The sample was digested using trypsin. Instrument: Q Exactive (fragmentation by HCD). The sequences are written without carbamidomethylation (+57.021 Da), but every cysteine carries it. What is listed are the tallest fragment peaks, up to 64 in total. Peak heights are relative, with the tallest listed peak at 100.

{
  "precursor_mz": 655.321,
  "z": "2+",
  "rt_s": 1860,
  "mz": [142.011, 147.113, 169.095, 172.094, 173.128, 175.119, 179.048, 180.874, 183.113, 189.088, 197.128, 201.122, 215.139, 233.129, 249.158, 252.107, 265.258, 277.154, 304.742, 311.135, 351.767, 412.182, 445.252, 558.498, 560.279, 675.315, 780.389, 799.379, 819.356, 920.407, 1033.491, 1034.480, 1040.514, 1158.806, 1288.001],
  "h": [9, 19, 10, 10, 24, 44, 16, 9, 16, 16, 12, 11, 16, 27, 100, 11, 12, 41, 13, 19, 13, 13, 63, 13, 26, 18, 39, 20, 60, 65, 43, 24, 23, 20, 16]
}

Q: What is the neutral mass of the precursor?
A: A neutral mass of 1308.627 Da follows from (m/z − 1.00728) × 2.

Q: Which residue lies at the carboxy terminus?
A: Residue: arginine (R).

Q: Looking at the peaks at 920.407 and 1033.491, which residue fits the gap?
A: The residue matching the gap of 113.084 is leucine or isoleucine (L/I), residue mass 113.084.

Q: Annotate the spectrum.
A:
y1+	175.119
int(LT-H2O)	197.128
int(LT)	215.139
a2+	249.158
b2+	277.154
y4+	445.252
y5+	560.279
y8+	819.356
y9+	920.407
y10+	1033.491

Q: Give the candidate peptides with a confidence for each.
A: YLLTGSDDGNVR
P(correct): 99%

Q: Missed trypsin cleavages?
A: Zero.

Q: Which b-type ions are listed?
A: b2.